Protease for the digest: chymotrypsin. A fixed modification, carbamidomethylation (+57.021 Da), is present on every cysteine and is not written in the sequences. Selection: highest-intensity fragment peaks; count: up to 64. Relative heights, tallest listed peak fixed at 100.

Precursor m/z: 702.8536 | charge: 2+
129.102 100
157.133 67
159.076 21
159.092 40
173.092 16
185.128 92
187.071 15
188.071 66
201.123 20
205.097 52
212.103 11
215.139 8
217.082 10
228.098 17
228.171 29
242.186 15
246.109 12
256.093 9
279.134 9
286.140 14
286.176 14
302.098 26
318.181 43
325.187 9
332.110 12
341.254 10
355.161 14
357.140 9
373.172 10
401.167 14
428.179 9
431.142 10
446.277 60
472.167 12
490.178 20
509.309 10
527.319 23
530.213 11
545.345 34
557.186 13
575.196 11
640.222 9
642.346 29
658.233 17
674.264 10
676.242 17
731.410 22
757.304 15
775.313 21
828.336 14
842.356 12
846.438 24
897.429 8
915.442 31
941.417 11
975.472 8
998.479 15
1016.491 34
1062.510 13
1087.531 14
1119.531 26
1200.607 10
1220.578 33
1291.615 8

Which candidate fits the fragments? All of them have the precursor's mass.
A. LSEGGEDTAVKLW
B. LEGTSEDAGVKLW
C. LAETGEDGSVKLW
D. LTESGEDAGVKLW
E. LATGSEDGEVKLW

E
For the b and y ions, the match counts are 8 for A, 7 for B, 9 for C, 8 for D and 15 for E.

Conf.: 99%
Fragment ions:
a2: 157.133
TG internal: 159.076
W immonium: 159.092
AT internal: 173.092
b2: 185.128
GE internal: 187.071
y1: 205.097
SE internal: 217.082
TGS-H2O internal: 228.098
VK internal: 228.171
KL internal: 242.186
TGS internal: 246.109
GEV internal: 286.140
b3: 286.176
EDG internal: 302.098
y2: 318.181
b4-H2O: 325.187
SED internal: 332.110
VKL internal: 341.254
DGEV internal: 401.167
EDGE internal: 431.142
y3: 446.277
y4: 545.345
y6: 731.410
b9-H2O: 842.356
y7: 846.438
b10-H2O: 941.417
y8: 975.472
y9: 1062.510
b11: 1087.531
y10: 1119.531
b12: 1200.607
y11: 1220.578
y12: 1291.615